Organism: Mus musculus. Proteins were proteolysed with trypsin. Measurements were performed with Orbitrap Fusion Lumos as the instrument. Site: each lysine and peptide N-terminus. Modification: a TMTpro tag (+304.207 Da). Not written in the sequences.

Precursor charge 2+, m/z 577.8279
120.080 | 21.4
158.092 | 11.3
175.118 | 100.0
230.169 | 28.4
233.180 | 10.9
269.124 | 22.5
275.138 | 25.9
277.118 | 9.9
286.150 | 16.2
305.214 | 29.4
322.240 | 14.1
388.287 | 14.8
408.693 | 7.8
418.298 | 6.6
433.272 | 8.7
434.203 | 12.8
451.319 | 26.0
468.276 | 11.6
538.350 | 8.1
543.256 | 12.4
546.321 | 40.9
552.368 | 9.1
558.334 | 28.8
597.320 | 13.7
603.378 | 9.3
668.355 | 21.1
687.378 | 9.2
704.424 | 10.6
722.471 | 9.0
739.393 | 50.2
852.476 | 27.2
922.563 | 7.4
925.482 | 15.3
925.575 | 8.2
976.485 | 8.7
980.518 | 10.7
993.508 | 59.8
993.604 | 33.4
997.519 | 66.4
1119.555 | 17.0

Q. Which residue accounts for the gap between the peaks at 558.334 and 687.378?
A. The spacing comes out at 129.044. That corresponds to glutamate (E), residue mass 129.043.

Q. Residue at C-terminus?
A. It is arginine (R).

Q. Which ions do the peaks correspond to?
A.
  175.118 y1
  739.393 b4
  305.214 whole tag
  558.334 y5
  852.476 b5
  668.355 b3
  286.150 y2-NH3
  597.320 b2
  468.276 b1
  158.092 y1-NH3
  687.378 y6

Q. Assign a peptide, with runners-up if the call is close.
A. YEAAIQR
Estimated confidence: 0.99
Other contenders: none

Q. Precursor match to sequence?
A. Calculation gives m/z 577.8281, hence an error of -0.3 ppm.

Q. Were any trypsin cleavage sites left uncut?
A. Zero.

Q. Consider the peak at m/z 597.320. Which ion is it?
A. That peak, m/z 597.320, is b2: the first 2 residues (YE), charge 1+.